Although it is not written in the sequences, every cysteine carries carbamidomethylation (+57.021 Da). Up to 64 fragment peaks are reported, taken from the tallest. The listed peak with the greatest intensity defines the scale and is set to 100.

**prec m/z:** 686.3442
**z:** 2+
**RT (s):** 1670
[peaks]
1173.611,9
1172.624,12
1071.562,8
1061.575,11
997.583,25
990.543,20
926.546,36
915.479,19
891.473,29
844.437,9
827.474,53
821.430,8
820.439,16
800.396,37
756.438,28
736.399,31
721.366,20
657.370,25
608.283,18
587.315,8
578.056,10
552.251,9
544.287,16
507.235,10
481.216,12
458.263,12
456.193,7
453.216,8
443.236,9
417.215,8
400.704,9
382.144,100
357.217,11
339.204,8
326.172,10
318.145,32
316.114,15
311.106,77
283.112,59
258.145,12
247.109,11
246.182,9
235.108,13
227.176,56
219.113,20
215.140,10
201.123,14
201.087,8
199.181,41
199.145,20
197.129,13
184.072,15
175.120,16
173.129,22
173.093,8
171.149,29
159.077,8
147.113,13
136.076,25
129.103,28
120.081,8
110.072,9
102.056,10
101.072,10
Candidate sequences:
#1 M(ox)YAVAVITGQM(ox)R (99%)
Modified residues: oxidation on M1 and oxidation on M11
Chemical formula: C58H98N16O18S2
Calculated monoisotopic mass: 1370.6686 Da
Explained intensity: 54%
Bonds covered: 8 of 11
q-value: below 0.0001
Measured neutral mass: 1370.674 Da
Peaks accounted for: 382.144 -> b3; 311.106 -> b2; 283.112 -> a2; 827.474 -> y8-CH4SO; 926.546 -> y9-CH4SO; 318.145 -> b3-CH4SO; 891.473 -> y8; 756.438 -> y7-CH4SO; 657.370 -> y6-CH4SO; 136.076 -> immonium Y; 997.583 -> y10-CH4SO; 721.366 -> y6; 990.543 -> y9; 608.283 -> y5; 544.287 -> y5-CH4SO; 820.439 -> y7; 175.120 -> y1; 481.216 -> b4; 1061.575 -> y10; 247.109 -> b2-CH4SO; 101.072 -> immonium Q; 507.235 -> y4; 552.251 -> b5; 443.236 -> y4-CH4SO; 453.216 -> a4; 417.215 -> b4-CH4SO

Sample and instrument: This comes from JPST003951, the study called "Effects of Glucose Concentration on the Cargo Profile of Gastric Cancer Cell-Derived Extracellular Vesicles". Taxonomy: Mus musculus. Experimental condition: strain: GAN-KP gastric cancer cells; material: extracellular vesicles from conditioned medium. Digestion was done with trypsin. Run on Q Exactive.